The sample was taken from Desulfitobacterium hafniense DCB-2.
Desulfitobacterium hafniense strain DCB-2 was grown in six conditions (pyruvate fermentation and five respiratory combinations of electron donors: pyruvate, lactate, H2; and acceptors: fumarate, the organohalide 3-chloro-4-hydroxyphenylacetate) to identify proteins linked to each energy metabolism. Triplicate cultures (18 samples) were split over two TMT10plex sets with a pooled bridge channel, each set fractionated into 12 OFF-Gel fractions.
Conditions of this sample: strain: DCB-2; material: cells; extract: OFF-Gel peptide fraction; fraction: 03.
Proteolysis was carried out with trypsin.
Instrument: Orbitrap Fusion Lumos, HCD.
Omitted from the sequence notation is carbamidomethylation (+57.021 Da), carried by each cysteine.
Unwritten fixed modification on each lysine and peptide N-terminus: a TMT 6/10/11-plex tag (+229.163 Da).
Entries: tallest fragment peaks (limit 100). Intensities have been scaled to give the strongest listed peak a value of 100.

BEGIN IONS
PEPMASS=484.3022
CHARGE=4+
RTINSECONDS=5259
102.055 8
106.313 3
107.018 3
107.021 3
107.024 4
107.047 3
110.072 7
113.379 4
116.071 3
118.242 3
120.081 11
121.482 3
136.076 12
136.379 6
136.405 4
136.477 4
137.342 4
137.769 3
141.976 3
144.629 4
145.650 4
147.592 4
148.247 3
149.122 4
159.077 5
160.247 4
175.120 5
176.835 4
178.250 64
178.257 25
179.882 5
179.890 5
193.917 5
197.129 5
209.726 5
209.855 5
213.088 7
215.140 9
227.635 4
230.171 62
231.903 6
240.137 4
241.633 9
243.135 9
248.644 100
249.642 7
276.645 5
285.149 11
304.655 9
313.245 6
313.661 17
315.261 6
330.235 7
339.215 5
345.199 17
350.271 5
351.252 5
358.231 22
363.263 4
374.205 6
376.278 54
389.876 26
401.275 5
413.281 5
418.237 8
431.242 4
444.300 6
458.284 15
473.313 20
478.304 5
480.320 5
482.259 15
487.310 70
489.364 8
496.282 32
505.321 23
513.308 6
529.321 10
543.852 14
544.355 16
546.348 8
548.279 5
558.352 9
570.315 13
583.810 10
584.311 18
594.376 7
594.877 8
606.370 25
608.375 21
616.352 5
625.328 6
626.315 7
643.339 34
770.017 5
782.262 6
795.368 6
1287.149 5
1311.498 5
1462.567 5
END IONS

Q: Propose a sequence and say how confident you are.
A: IDASKLELTEK - 98%

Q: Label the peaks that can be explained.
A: 487.310 [b5++] | 230.171 [intact tag] | 376.278 [y1+] | 606.370 [y3+] | 505.321 [y2+] | 608.375 [b7++] | 544.355 [b6++ M+1] | 458.284 [b2+] | 543.852 [b6++] | 529.321 [b3+] | 102.055 [E immonium] | 315.261 [a1+] | 616.352 [b4+] | 478.304 [b5-H2O++]